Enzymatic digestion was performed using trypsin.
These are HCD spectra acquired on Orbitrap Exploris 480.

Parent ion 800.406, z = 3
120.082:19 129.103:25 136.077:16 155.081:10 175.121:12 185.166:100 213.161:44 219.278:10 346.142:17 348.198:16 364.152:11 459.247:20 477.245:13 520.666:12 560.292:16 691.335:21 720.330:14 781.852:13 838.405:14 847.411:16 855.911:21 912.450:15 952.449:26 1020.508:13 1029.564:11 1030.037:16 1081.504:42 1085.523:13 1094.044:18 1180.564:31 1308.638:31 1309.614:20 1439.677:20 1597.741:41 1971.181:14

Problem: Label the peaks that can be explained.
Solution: 185.166 -> a2, 213.161 -> b2, 1081.504 -> y8, 1597.741 -> y13, 1180.564 -> y9, 1308.638 -> y10, 952.449 -> y7, 691.335 -> y5, 855.911 -> y14^2, 459.247 -> y3, 1439.677 -> y11, 120.082 -> Imm-F, 346.142 -> internal ESF-H2O, 560.292 -> y4, 847.411 -> y14-NH3^2, 912.450 -> y15^2, 720.330 -> y11^2, 838.405 -> y6, 1085.523 -> y18-NH3^2, 1020.508 -> y17-H2O^2, 175.121 -> y1, 364.152 -> internal ESF

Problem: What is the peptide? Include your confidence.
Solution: IVESFLIGTMQVENFMTHFR (secure)